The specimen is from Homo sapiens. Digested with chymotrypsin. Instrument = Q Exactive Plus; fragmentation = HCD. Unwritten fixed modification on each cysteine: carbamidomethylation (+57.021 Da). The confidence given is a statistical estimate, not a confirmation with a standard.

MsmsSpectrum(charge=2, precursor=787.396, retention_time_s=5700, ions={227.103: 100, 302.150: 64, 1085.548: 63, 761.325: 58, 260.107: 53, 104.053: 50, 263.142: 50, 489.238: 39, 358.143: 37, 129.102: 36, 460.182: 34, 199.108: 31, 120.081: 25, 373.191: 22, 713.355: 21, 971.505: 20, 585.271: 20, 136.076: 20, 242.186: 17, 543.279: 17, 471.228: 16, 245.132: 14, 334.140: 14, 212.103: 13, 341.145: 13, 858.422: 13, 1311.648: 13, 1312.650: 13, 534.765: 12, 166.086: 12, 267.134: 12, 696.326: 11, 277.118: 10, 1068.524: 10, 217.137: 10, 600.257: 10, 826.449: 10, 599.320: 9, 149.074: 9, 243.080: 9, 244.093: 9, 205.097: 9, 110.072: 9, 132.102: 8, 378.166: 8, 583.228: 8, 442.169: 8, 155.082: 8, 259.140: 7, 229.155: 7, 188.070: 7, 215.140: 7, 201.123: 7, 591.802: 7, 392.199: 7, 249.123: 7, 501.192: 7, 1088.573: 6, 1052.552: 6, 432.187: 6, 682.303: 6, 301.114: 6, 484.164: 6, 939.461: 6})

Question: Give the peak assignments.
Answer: 132.102 -> y1 | 263.142 -> y2 | 489.238 -> y4 | 260.107 -> b2 | 373.191 -> b3 | 858.422 -> b7 | 971.505 -> b8 | 1085.548 -> b9 | 543.279 -> b9(2+) | 591.802 -> b10(2+) | 1311.648 -> b11 | 245.132 -> y2-18 | 471.228 -> y4-18 | 585.271 -> y5-18 | 713.355 -> y12-17(2+) | 243.080 -> b2-17 | 1068.524 -> b9-17 | 534.765 -> b9-17(2+) | 341.145 -> internal NPE | 358.143 -> internal PME | 104.053 -> immonium M | 1312.650 -> b11 13C

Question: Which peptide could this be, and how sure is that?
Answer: MQLKPMEINPEML 0.99